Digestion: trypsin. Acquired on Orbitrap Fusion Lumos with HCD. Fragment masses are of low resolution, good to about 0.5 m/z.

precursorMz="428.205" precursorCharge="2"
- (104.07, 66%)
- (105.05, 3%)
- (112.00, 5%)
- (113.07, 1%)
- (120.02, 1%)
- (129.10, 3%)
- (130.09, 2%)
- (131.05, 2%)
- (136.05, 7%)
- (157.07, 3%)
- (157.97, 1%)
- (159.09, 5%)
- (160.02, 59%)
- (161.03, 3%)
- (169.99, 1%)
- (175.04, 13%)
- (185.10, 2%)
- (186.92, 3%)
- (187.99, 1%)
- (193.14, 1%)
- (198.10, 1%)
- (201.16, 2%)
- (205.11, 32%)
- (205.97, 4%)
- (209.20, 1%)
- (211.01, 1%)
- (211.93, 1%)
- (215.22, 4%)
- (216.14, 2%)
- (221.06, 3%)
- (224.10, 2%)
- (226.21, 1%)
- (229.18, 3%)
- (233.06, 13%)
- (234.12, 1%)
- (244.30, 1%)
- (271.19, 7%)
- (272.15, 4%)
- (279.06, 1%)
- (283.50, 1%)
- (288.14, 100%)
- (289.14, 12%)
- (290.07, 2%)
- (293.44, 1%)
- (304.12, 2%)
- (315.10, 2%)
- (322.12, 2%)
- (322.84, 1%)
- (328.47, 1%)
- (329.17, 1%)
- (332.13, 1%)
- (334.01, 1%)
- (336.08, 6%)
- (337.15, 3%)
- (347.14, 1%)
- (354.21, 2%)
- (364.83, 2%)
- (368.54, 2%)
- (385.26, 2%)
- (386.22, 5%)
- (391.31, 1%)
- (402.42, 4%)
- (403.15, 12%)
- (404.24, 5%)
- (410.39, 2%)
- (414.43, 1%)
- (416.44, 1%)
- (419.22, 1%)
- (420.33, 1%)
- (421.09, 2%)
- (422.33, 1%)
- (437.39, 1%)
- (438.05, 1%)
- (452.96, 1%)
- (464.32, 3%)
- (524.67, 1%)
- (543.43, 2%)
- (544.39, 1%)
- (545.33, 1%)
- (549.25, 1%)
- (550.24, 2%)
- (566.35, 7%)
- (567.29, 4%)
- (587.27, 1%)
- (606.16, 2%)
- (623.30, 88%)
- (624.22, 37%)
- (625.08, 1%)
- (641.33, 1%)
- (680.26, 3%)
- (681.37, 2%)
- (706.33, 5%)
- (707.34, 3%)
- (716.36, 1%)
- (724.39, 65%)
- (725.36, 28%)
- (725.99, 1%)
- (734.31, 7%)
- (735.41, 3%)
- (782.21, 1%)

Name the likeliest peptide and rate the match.
#1 MTGYDLR - 0.99

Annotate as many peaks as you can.
imm. Y: 136.05
y1-18: 157.07
y1: 175.04
a2: 205.11
b2: 233.06
y2-17: 271.19
y2: 288.14
y3-17: 386.22
y3: 403.15
y4: 566.35
y5: 623.30
y5 M+1: 624.22
y6-18: 706.33
y6: 724.39
y6 M+1: 725.36

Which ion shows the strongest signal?
Ion y2 is the peak at m/z 288.14: the last 2 residues (LR), charge 1+.

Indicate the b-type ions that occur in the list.
b2.

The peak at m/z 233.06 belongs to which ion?
The peak at m/z 233.06 is assigned to b2, which represents the first 2 residues (MT), charge 1+.